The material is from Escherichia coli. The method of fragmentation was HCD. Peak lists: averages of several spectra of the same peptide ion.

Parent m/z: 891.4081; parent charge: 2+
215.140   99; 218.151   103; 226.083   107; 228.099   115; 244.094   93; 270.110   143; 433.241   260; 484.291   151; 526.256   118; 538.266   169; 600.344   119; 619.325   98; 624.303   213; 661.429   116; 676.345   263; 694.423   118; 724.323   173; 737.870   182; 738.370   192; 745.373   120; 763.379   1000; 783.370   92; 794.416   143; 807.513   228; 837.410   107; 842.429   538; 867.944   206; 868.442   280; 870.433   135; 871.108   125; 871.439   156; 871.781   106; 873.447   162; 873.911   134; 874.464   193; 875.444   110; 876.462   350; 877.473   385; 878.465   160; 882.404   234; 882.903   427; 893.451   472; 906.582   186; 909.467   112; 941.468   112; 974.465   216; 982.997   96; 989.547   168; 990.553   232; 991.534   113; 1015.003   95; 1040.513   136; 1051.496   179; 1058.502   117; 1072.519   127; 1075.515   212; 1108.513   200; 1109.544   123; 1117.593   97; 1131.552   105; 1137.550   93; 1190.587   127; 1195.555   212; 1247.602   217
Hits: {"SETFNQTHLADAYER": "90%"}
PTMs: none | Elemental formula: C76H112N22O28 | Calculated mass: 1780.8016 Da | Bonds covered: 6 of 14 | Source protein: Glucose-6-phosphate 1-dehydrogenase (zwf, P0AC53) | Residues: 409-423
What each peak is:
* 882.903 = precursor-NH3++
* 882.404 = precursor-H2O++
* 974.465 = y8+
* 1075.515 = y9+
* 724.323 = y6+
* 538.266 = y4+
* 1058.502 = b9+
* 837.410 = y7+
* 783.370 = y13++